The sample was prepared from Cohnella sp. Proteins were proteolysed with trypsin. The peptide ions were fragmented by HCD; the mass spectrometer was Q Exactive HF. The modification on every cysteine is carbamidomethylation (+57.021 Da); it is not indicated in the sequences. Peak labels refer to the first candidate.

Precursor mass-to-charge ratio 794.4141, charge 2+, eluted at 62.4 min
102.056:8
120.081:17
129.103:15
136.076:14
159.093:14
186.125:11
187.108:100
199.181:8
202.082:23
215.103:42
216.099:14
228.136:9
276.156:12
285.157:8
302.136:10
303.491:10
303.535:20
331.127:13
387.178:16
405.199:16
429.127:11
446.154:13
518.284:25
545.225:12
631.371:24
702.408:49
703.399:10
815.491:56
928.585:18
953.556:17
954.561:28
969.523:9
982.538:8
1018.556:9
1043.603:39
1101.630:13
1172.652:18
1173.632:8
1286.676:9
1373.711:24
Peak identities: 276.156 = y2; 405.199 = y3; 518.284 = y4; 631.371 = y5; 702.408 = y6; 815.491 = y7; 928.585 = y8; 1043.603 = y9; 1172.652 = y10; 1286.676 = y11; 1373.711 = y12; 215.103 = b2; 302.136 = b3; 545.225 = b5; 129.103 = y1-H2O; 187.108 = a2; 202.082 = internal SN; 331.127 = internal SNE; 446.154 = internal SNED; 102.056 = imm(E)
Match: DVSNEDILALLEEK 99%
PTMs: none
Chemical formula: C68H114N16O27
Monoisotopic mass: 1586.8039 Da
Precursor mass error: +6.1 ppm
Explained intensity: 67%
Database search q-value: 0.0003
Protein: 2-isopropylmalate synthase (leuA, A0ABT6TLH5)
Protein positions: 369-382